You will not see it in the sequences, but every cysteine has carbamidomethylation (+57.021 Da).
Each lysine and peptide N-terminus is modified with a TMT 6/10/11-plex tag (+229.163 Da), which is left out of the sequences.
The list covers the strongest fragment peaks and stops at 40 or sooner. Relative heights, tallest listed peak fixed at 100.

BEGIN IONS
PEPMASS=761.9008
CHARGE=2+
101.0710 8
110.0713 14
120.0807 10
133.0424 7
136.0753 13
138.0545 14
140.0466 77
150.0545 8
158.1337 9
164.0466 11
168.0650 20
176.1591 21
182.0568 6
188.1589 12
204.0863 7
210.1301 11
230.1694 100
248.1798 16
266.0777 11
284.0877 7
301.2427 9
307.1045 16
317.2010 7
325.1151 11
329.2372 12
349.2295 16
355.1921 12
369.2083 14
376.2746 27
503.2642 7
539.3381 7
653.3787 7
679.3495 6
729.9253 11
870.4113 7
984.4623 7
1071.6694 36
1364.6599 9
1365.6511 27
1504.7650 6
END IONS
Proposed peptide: SGEGFYNYK (prob. 0.90)
Calculated mass: 1521.7869 Da
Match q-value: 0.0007
Protein: 3-hydroxyacyl-CoA dehydrogenase (NEMVEDRAFT_v1g200530, A7RQC1)
Position in protein: 322-330
Stretches of unproven order: G2-E3, G4-Y6
Fragment annotation: y1 = 376.2746; y2 = 539.3381; y3 = 653.3787; b1 = 317.2010; b3 = 503.2642; b6 = 870.4113; b7 = 984.4623; imm F = 120.0807; imm Y = 136.0753; intact tag = 230.1694

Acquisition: The origin of the sample is Nematostella vectensis. Sample conditions: material: decellularized mesoglea (extracellular matrix). The digesting enzyme was trypsin. The measurements were made on Q Exactive.